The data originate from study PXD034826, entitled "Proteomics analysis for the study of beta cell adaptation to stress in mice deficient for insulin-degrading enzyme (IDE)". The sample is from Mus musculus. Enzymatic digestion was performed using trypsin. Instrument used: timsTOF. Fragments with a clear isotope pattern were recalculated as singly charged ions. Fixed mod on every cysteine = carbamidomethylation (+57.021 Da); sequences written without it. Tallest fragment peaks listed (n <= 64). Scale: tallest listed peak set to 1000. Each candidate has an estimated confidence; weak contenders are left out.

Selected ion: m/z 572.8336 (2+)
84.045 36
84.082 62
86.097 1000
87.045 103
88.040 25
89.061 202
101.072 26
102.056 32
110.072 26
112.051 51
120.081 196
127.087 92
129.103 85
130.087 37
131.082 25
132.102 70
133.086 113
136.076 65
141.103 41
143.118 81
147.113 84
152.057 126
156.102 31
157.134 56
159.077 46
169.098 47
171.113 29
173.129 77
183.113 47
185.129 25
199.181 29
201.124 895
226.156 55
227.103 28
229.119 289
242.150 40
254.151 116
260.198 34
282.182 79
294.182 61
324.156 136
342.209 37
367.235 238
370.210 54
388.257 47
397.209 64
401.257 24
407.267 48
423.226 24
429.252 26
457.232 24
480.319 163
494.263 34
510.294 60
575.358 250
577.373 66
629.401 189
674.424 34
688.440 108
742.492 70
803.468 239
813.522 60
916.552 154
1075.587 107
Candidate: DIIDLPALFK
Posterior probability: 99%
Modifications: none
Molecular formula: C55H89N11O15
Calculated mass: 1143.6540 Da
Error: -1.1 ppm
Intensity explained: 57%
Protein: Protein-arginine deiminase type-2 (Padi2, Q08642)
Residues: 573-582
Taxon: Mus musculus
Neutral mass: 1143.653 Da
Order not fixed by the main ion series: D1-I2, P6-A7
Labelled peaks:
84.082 imm(K-NH3)
86.097 imm(L/I)
88.040 a1
120.081 imm(F)
129.103 y1-H2O
130.087 y1-NH3
141.103 internal PA-CO
147.113 y1
157.134 internal AL-CO
169.098 internal PA
185.129 internal AL
201.124 a2
229.119 b2
282.182 internal LPA
294.182 y2
397.209 internal DLPA
407.267 y3
429.252 internal PALF
457.232 b4
575.358 y5
688.440 y6
803.468 y7
916.552 y8